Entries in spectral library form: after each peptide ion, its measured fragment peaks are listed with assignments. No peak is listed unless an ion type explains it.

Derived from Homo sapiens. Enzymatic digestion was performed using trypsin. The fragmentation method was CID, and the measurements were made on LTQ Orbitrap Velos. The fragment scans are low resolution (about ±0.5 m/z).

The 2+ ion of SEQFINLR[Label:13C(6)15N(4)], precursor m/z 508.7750
185.22;0.051 <y1+>
189.21;0.146 <a2+>
217.13;0.210 <b2+>
298.28;0.171 <y2+>
327.21;0.066 <b3-H2O+>
345.26;0.264 <b3+>
400.96;0.302 <y6++>
412.33;0.781 <y3+>
413.39;0.127 <y3+ isotope>
464.22;0.103 <a4+>
474.15;0.135 <b4-H2O+>
525.33;0.765 <y4+>
526.31;0.148 <y4+ isotope>
577.35;0.055 <a5+>
605.29;0.172 <b5+>
606.16;0.081 <b5+ isotope>
672.43;1.000 <y5+>
673.43;0.345 <y5+ isotope>
783.53;0.118 <y6-NH3+>
800.49;0.791 <y6+>
801.50;0.284 <y6+ isotope>
Probability correct: 99%

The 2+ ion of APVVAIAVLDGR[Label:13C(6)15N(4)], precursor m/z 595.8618
242.07;0.492 <y2+>
268.19;0.145 <b3+>
357.29;0.179 <y3+>
367.27;0.212 <b4+>
438.32;0.359 <b5+>
470.28;0.280 <y4+>
523.33;0.185 <a6+>
551.32;0.507 <b6+>
552.32;0.168 <b6+ isotope>
560.31;0.222 <y11++>
569.27;0.711 <y5+>
622.35;0.265 <b7+>
640.36;1.000 <y6+>
641.30;0.259 <y6+ isotope>
721.41;0.193 <b8+>
753.44;0.872 <y7+>
754.51;0.243 <y7+ isotope>
824.44;0.797 <y8+>
825.48;0.196 <y8+ isotope>
834.53;0.196 <b9+>
923.54;0.482 <y9+>
924.49;0.144 <y9+ isotope>
1022.57;0.183 <y10+>
Probability correct: 99%

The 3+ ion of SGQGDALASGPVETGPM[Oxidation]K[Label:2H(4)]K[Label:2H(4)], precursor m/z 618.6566
564.74;0.713 <y17-H2O+++>
577.61;0.291 <y11++>
669.68;0.331 <y13++>
685.38;0.054 <y6+>
705.16;0.390 <y14++>
762.97;0.336 <y15++>
791.24;1.000 <y16++>
1010.61;0.039 <y9+>
Probability correct: 99%